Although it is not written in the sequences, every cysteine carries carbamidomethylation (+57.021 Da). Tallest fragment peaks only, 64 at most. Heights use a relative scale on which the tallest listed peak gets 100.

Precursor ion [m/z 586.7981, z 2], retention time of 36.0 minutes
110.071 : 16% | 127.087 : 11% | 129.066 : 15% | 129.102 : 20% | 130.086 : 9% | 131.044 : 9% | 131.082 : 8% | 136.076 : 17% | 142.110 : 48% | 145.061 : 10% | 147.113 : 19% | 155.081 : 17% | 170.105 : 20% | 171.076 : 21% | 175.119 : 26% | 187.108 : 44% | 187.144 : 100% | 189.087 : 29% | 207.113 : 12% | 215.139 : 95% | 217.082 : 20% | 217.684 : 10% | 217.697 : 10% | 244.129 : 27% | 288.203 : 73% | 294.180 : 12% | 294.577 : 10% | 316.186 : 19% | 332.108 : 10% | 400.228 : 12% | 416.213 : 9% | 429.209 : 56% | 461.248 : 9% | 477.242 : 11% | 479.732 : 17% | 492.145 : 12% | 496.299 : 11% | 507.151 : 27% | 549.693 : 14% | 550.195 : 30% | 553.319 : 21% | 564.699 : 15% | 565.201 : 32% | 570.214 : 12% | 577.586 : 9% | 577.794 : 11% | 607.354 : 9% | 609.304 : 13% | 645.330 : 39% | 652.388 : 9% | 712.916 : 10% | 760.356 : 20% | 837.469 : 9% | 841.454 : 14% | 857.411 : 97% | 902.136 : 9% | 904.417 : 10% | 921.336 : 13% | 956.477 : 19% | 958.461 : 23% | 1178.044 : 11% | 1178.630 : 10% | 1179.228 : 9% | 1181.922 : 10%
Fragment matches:
- 175.119: y1
- 288.203: y2
- 645.330: y6
- 760.356: y7
- 857.411: y8
- 429.209: y8++
- 958.461: y9
- 479.732: y9++
- 215.139: b2
- 316.186: b3
- 187.144: a2
- 577.794: precursor-H2O++
- 570.214: internal PDANGD
First choice: TLTPDANGDLR (secure, 99%)
Elemental formula: C48H81N15O19
Explained intensity: 43%
Backbone bonds with an ion: 6 of 10
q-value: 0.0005
Protein: Protein transport protein SEC23 (A0A0F7SNX4)
Residues: 385-395
Precursor neutral mass: 1171.582 Da
Residues the ladder does not order: T1-L2, A6-D9

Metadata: The sample is from Phaffia rhodozyma. The proteins had been digested by trypsin. The instrument in this experiment was Q Exactive HF-X; ions were fragmented by HCD.